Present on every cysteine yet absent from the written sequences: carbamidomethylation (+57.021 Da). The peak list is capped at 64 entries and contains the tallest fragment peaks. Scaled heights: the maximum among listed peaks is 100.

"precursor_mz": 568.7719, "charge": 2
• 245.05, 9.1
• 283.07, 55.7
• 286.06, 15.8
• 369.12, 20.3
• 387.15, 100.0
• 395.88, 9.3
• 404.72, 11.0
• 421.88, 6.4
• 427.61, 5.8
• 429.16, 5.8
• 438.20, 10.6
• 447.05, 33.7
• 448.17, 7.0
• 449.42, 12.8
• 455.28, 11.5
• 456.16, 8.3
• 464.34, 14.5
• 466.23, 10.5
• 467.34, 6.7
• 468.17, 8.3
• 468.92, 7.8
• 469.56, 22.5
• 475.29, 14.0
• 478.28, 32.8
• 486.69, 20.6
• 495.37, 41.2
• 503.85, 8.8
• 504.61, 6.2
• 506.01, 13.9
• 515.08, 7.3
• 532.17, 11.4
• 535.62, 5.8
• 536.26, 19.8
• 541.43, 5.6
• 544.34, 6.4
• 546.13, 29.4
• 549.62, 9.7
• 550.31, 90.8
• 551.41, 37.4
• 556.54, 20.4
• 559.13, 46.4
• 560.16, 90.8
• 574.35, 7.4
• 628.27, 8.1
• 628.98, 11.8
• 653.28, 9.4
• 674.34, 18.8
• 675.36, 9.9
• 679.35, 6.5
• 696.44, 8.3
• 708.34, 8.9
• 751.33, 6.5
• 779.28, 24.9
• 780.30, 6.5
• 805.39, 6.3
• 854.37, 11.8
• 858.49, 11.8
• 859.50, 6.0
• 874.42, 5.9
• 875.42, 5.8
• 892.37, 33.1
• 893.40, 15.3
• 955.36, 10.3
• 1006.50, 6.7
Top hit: FPIASHSNTY
Estimated probability: 0.99
Elemental formula: C52H73N13O16
Mass error: -0.5 ppm
Backbone bonds with an ion: 7 of 9
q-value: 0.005
Protein match: Membrane dipeptidase (HNR31_003388, A0A7V9Z9Q7)
Location: 185-194
Neutral mass: 1135.529 Da
Specificity: one end was not made by the enzyme
Fragment annotation: 560.16 (precursor-H2O 2+), 283.07 (y2), 495.37 (y9 2+), 447.05 (y8 2+), 892.37 (y8), 478.28 (b9 2+), 779.28 (y7), 893.40 (y8 isotope), 854.37 (b8), 466.23 (y4-H2O), 955.36 (b9), 653.28 (b6), 245.05 (b2), 708.34 (y6), 780.30 (y7 isotope), 874.42 (y8-H2O), 429.16 (b4)

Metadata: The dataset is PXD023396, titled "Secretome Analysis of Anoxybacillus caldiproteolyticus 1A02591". The sample is from Thermaerobacillus caldiproteolyticus. Secreted proteases of a thermophilic deep-sea hydrothermal vent bacterium were surveyed to understand its role in organic nitrogen degradation. The strain was grown in casein medium and the culture supernatant proteome was analysed in a single run. Sample conditions: strain: 1A02591; material: culture supernatant (secretome); medium: casein medium (0.3% casein, 0.2% yeast extract, artificial seawater, pH 7.5); time: 12 h growth at 55°C; extract: TCA/acetone precipitated proteins, trypsin digest; genome: JAEILW000000000. The peptides come from proteins digested with trypsin. Acquisition details: instrument LTQ Orbitrap Elite, fragmentation CID. Fragment m/z values are accurate only to about 0.5.